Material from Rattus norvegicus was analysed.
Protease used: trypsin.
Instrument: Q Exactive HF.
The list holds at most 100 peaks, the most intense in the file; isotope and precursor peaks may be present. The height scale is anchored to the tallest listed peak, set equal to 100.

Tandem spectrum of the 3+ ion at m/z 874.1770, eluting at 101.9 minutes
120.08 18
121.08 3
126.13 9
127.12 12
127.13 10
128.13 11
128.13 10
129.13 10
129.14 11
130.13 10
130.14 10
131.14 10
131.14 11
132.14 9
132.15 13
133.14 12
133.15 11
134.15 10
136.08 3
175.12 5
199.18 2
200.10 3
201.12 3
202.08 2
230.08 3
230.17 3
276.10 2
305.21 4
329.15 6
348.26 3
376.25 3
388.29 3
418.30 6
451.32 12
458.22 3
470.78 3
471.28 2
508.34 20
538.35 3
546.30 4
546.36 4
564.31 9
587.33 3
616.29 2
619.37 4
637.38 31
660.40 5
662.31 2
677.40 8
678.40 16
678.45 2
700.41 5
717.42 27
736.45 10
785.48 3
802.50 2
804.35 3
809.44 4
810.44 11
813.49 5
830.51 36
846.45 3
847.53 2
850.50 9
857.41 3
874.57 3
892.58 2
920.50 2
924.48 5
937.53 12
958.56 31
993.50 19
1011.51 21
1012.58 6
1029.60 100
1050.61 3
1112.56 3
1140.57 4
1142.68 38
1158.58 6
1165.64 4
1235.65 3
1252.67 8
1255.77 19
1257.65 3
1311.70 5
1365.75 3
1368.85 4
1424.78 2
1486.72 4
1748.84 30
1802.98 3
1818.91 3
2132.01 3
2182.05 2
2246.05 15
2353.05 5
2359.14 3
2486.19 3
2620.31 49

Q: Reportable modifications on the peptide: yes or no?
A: Modified: yes (a TMTpro tag on the N-terminus and a TMTpro tag on K19).

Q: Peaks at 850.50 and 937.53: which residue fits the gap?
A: Gap: 87.03 | Match: serine (S) | Residue mass: 87.03

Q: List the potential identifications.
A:
1) (+304.21)-LQNGLQALLISDLSNVEGK(+304.21) [confident]

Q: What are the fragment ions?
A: 451.32 y1, 508.34 y2, 637.38 y3, 736.45 y4, 850.50 y5, 937.53 y6, 1050.61 y7, 1165.64 y8, 1252.67 y9, 1365.75 y10, 418.30 b1, 546.36 b2, 660.40 b3, 717.42 b4, 830.51 b5, 958.56 b6, 1029.60 b7, 1142.68 b8, 1255.77 b9, 1368.85 b10, 619.37 y3-H2O, 920.50 y6-NH3, 1235.65 y9-NH3, 1012.58 b7-NH3, 802.50 a5, 200.10 QA internal, 201.12 IS internal, 202.08 SN internal, 305.21 cleaved tag, 126.13 reporter ion, 127.12 reporter ion, 127.13 reporter ion, 128.13 reporter ion, 128.13 reporter ion, 129.13 reporter ion, 129.14 reporter ion, 130.13 reporter ion, 130.14 reporter ion, 131.14 reporter ion, 131.14 reporter ion, 132.14 reporter ion, 132.15 reporter ion, 133.14 reporter ion, 133.15 reporter ion, 134.15 reporter ion